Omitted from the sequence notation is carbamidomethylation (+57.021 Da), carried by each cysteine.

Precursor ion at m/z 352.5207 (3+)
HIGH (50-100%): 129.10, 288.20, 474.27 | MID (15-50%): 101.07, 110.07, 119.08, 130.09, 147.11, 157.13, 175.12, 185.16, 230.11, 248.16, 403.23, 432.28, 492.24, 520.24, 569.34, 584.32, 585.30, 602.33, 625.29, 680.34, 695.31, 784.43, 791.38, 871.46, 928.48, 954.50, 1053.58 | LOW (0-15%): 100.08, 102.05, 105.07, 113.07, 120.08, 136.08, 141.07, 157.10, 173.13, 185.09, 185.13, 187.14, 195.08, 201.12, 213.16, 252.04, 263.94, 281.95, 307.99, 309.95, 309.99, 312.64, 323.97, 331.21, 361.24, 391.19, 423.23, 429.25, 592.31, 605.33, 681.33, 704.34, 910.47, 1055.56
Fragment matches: y1 = 147.11 | y2 = 248.16 | y3 = 361.24 | y4 = 432.28 | y5 = 569.34 | y7 = 784.43 | y8 = 871.46 | y9 = 928.48 | b2 = 185.09 | b6^2 = 312.64 | b7 = 695.31 | y1-H2O = 129.10 | y1-NH3 = 130.09 | y9-H2O = 910.47 | a1 = 100.08 | a2 = 157.10 | immonium Q = 101.07 | immonium H = 110.07
Likeliest peptide: [Delta:H(2)C(2)]-TGSSQHAITK, 75%
Observed mass: 1054.540 Da

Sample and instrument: Organism of origin: Nicotiana benthamiana. Sample details: material: leaf nuclear fractions and isolated Cajal bodies; extract: fluorescence-activated sorted nuclei and particles, crosslink reversed; method: label-free, Orbitrap Exploris 480, top20 HCD; pooled peak list. Digestion: trypsin. Processing: isotope clusters collapsed and converted to charge 1; other peaks left as measured.